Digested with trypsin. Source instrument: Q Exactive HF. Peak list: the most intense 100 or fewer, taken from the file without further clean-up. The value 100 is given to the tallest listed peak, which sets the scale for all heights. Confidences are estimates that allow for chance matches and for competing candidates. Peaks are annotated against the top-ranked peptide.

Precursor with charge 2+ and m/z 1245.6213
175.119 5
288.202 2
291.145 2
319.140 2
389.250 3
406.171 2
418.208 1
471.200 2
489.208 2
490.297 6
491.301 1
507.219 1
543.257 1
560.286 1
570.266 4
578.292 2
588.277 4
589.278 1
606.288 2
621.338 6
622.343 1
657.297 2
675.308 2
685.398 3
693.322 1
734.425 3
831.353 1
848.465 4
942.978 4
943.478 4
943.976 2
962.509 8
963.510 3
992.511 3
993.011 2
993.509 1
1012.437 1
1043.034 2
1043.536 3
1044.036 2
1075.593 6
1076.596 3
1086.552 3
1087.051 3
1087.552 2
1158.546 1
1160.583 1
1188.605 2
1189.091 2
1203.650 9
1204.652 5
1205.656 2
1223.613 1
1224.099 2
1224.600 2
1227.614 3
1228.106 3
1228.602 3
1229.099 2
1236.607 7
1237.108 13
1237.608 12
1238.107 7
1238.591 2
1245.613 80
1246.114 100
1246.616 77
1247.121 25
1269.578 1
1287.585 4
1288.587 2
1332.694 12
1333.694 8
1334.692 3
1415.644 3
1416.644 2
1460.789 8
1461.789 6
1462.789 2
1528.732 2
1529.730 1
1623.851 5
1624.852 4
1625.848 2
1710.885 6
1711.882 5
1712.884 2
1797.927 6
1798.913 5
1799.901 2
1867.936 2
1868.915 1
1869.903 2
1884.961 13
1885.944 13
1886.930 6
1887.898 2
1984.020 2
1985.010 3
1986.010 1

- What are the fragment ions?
  175.12 [y1+], 288.20 [y2+], 389.25 [y3+], 490.30 [y4+], 621.34 [y5+], 734.43 [y6+], 848.47 [y7+], 962.51 [y8+], 1075.59 [y9+], 1203.65 [y10+], 1332.69 [y11+], 1460.79 [y12+], 1623.85 [y13+], 1710.89 [y14+], 1797.93 [y15+], 1884.96 [y16+], 942.98 [y16++], 1984.02 [y17+], 992.51 [y17++], 1043.03 [y18++], 1086.55 [y19++], 1188.61 [y21++], 319.14 [b4+], 406.17 [b5+], 507.22 [b6+], 606.29 [b7+], 693.32 [b8+], 1158.55 [b12+], 1287.59 [b13+], 1415.64 [b14+], 1528.73 [b15+], 1867.94 [y16-NH3+], 489.21 [b6-H2O+], 588.28 [b7-H2O+], 675.31 [b8-H2O+], 1012.44 [b11-H2O+], 1269.58 [b13-H2O+], 291.15 [a4+], 578.29 [a7+], 1236.61 [precursor-H2O++], 1237.11 [precursor-NH3++], 1245.61 [precursor++], 491.30 [y4+ iso1], 589.28 [b7-H2O+ iso1], 622.34 [y5+ iso1], 943.48 [y16++ iso1], 943.98 [y16++ iso2], 963.51 [y8+ iso1], 993.01 [y17++ iso1], 993.51 [y17++ iso2], 1043.54 [y18++ iso1], 1044.04 [y18++ iso2], 1076.60 [y9+ iso1], 1087.05 [y19++ iso1], 1087.55 [y19++ iso2], 1204.65 [y10+ iso1], 1205.66 [y10+ iso2], 1237.61 [precursor-NH3++ iso1], 1238.11 [precursor-NH3++ iso2], 1246.11 [precursor++ iso1], 1246.62 [precursor++ iso2], 1247.12 [precursor++ iso3], 1288.59 [b13+ iso1], 1333.69 [y11+ iso1], 1334.69 [y11+ iso2], 1416.64 [b14+ iso1], 1461.79 [y12+ iso1], 1462.79 [y12+ iso2], 1529.73 [b15+ iso1], 1624.85 [y13+ iso1], 1625.85 [y13+ iso2], 1711.88 [y14+ iso1], 1712.88 [y14+ iso2], 1985.01 [y17+ iso1], 1986.01 [y17+ iso2]

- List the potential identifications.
  GGGFSTVSSSYKEQLNNLMTTLR
Assignment confidence: 0.99

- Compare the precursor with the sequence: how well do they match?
  We calculate m/z 1245.6183, so the error is +2.4 ppm.